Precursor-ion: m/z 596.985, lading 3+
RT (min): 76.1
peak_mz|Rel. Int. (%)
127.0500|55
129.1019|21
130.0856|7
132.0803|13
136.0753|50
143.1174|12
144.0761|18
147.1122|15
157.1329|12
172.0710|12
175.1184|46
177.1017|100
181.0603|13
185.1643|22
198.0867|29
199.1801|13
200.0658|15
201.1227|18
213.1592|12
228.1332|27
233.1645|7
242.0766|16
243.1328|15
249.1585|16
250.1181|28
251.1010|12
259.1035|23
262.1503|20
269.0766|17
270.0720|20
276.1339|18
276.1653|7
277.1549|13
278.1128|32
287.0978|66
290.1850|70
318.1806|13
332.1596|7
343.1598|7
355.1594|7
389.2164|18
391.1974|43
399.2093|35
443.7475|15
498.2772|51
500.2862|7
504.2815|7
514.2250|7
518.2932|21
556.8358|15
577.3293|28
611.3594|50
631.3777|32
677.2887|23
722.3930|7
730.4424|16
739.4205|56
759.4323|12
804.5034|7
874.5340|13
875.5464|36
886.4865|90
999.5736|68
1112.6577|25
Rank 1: (cam)-NDINYLLFQIVHSR
Match probability: 0.80
Runners-up: ND(cam)INYLLFQIVHSR (prob. 0.05)
The peaks do not settle the modification site.
Source protein: glycine--tRNA ligase (PTTT1_LOCUS54083, A0A8J9SY75)
Precursor neutral mass: 1787.933 Da
Identified fragments, assuming the first: 136.0753: imm(Y), 144.0761: a1+, 172.0710: b1+, 175.1184: y1+, 185.1643: int(IV-CO), 213.1592: int(IV), 228.1332: int(IN), 249.1585: int(YL-CO), 250.1181: int(NY-CO), 259.1035: a2+, 262.1503: y2+, 270.0720: b2-NH3+, 276.1339: int(FQ), 277.1549: int(YL), 278.1128: int(NY), 287.0978: b2+, 343.1598: int(DIN), 389.2164: int(LFQ), 391.1974: int(INY), 399.2093: y3+, 443.7475: y7++, 498.2772: y4+, 500.2862: y8++, 504.2815: int(INYL), 514.2250: b4+, 556.8358: y9++, 611.3594: y5+, 677.2887: b5+, 722.3930: y6-NH3+, 739.4205: y6+, 886.4865: y7+, 999.5736: y8+, 1112.6577: y9+

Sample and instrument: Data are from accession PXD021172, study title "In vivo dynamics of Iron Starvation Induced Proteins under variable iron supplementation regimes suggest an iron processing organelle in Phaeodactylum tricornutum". Sample organism: Phaeodactylum tricornutum. Recorded for this sample: material: cells. Digest: trypsin. Tandem mass spectra were obtained on Q Exactive Plus.